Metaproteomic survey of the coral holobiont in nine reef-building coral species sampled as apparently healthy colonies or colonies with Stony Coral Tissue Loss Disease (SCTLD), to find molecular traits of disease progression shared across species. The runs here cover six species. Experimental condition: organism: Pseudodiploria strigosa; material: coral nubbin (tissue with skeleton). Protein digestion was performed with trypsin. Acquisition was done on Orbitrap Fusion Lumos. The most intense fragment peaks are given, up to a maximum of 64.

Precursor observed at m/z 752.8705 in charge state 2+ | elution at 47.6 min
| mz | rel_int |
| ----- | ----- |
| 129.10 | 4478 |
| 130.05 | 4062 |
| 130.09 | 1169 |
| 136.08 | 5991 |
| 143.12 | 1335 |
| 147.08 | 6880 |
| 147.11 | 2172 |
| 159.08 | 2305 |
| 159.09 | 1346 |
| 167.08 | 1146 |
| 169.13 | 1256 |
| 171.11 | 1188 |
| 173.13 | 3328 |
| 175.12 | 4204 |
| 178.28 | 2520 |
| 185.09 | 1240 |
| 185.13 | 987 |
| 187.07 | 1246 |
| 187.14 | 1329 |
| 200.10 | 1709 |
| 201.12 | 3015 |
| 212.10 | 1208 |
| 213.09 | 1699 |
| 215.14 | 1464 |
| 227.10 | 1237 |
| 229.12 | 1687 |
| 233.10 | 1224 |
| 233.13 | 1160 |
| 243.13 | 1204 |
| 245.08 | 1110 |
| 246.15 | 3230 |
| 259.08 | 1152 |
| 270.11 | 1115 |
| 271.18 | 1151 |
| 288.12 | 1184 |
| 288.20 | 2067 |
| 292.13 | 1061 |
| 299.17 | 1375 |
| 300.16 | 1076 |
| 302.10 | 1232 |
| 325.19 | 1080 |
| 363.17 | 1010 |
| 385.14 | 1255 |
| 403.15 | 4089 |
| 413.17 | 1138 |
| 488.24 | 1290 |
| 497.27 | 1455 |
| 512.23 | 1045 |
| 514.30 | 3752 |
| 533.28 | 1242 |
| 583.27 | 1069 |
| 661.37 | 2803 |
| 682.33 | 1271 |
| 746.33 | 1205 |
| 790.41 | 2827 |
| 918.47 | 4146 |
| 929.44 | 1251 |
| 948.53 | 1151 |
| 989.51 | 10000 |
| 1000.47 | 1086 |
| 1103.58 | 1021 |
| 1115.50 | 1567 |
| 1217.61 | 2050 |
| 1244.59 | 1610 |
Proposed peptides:
  TGEDIAQEFPEIR: 99%
Modifications: none
Calculated monoisotopic mass: 1503.7205 Da
Share of listed intensity explained: 36%
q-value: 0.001
Stretches of unproven order: T1-G2, P10-E11
Peak identities: 175.12 is y1; 288.20 is y2; 514.30 is y4; 661.37 is y5; 790.41 is y6; 918.47 is y7; 989.51 is y8; 1217.61 is y10; 159.08 is b2; 288.12 is b3; 403.15 is b4; 271.18 is y2-17; 497.27 is y4-17; 270.11 is b3-18; 385.14 is b4-18; 300.16 is int DIA; 302.10 is int GED